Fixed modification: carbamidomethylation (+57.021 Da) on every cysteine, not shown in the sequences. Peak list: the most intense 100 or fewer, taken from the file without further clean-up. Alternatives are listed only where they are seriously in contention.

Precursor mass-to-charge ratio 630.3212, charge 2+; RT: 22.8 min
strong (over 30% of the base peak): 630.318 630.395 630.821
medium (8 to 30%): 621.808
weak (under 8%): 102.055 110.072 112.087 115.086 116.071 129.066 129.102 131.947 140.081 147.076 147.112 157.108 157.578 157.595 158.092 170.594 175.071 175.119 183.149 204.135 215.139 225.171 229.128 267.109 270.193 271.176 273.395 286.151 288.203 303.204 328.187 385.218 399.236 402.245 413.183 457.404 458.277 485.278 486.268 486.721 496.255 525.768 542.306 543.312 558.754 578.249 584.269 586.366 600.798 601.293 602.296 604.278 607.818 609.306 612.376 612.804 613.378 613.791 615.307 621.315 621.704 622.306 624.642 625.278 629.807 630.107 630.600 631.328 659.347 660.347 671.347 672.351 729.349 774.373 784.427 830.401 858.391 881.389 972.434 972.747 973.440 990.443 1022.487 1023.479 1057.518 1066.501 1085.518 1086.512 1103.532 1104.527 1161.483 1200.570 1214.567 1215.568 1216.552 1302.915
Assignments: 175.12 is y1; 288.20 is y2; 402.25 is y3; 659.35 is y5; 774.37 is y6; 990.44 is y8; 1103.53 is y9; 270.19 is b2; 486.27 is b4; 601.29 is b5; 729.35 is b6; 858.39 is b7; 972.43 is b8; 486.72 is b8²⁺; 1085.52 is b9; 157.11 is y1-H2O; 158.09 is y1-NH3; 271.18 is y2-NH3; 385.22 is y3-NH3; 584.27 is b5-NH3; 830.40 is a7; 1057.52 is a9; 621.32 is p-H2O²⁺; 621.81 is p-NH3²⁺; 630.32 is p²⁺; 102.06 is immonium E; 112.09 is immonium R-NH3; 602.30 is b5 13C; 622.31 is p-NH3²⁺ 13C; 630.82 is p²⁺ 13C; 660.35 is y5 13C; 973.44 is b8 13C; 1104.53 is y9 13C
Ranked matches:
#1 RLSEDQENLR: 99%
Modifications: none
Calculated monoisotopic mass: 1258.6266 Da
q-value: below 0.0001
Precursor neutral mass: 1258.628 Da
Order not shown by the fragments: S3-E4

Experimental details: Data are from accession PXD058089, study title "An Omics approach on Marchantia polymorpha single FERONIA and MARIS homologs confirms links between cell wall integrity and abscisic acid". Species: Marchantia polymorpha. The sample: run type: fraction series; material: thallus with rhizoids; pooled conditions: Tak-1, Tak-2, Mpfer-1, Mpmri-1; extract: strong cation exchange fractionation; fraction: SCX fraction 8. The sample was digested using trypsin. Mass spectrometer: Q Exactive Plus. Fragmentation method: HCD.